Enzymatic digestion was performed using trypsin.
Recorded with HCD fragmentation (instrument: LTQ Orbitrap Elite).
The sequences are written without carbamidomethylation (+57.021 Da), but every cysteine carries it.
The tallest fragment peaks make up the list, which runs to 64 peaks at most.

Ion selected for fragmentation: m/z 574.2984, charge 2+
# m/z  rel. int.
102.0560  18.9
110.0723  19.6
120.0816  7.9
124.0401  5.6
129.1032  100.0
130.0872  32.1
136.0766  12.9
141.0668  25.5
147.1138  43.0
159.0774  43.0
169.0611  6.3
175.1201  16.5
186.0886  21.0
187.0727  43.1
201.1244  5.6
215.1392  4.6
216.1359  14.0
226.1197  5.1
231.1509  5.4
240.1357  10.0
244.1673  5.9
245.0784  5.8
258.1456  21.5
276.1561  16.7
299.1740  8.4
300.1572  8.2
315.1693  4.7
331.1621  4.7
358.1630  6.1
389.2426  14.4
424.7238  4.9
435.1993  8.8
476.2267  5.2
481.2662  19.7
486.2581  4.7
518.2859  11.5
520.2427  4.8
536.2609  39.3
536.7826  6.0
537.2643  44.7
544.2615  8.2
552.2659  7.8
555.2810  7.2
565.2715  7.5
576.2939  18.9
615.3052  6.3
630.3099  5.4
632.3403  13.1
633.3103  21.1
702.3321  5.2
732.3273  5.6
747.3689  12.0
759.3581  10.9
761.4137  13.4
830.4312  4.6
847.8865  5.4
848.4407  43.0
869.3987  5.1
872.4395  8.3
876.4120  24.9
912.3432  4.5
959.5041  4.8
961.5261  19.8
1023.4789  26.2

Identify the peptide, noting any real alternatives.
GELSKDELEK
How sure: 99%

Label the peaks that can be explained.
- imm. E, 102.0560
- y1-H2O, 129.1032
- y1-NH3, 130.0872
- y1, 147.1138
- a2, 159.0774
- b2-H2O, 169.0611
- b2, 187.0727
- int. LS, 201.1244
- int. SK, 216.1359
- int. DE, 245.0784
- b5(2+), 258.1456
- y2, 276.1561
- b3, 300.1572
- int. SKD, 331.1621
- int. DEL, 358.1630
- y3, 389.2426
- y7(2+), 424.7238
- y8(2+), 481.2662
- int. KDEL, 486.2581
- y4, 518.2859
- y9-H2O(2+), 536.7826
- y5-H2O, 615.3052
- b6, 630.3099
- y5, 633.3103
- b7, 759.3581
- y6, 761.4137
- y7-H2O, 830.4312
- y7, 848.4407
- b8, 872.4395
- y8, 961.5261

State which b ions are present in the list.
b2, b3, b5, b6, b7 and b8.

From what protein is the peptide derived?
ATP synthase subunit alpha (ATP1, A0A1D8PDC4), residues 525 to 534.

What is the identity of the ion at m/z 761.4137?
m/z 761.4137: y6, the last 6 residues (KDELEK), charge 1+.